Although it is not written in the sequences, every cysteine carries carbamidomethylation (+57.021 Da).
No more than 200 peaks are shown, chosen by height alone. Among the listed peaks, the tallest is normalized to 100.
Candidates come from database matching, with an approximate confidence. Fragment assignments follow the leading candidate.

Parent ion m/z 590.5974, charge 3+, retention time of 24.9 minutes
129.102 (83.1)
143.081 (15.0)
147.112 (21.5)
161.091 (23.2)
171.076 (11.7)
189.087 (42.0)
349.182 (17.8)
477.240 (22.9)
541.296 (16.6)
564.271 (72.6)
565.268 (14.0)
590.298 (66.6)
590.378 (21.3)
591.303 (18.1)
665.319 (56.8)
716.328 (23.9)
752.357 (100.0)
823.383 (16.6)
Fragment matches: y3+ (349.182), y4+ (477.240), y5+ (564.271), y6+ (665.319), y7+ (752.357), y8+ (823.383), b2+ (189.087), b2-H2O+ (171.076), a2+ (161.091)
ID: STPKEDDSSASTSQSSR (prob. 90%)
Elemental formula: C67H112N22O34
Calculated mass: 1768.7711 Da
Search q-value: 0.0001
Precursor neutral mass: 1768.770 Da
Order not fixed by the main ion series: S1-T2, P3-S9, S15-R17

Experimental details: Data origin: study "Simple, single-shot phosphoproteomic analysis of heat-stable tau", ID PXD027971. Organisms in this study: Macaca mulatta and Rattus norvegicus. Protease used: trypsin. The peptides were measured on Q Exactive.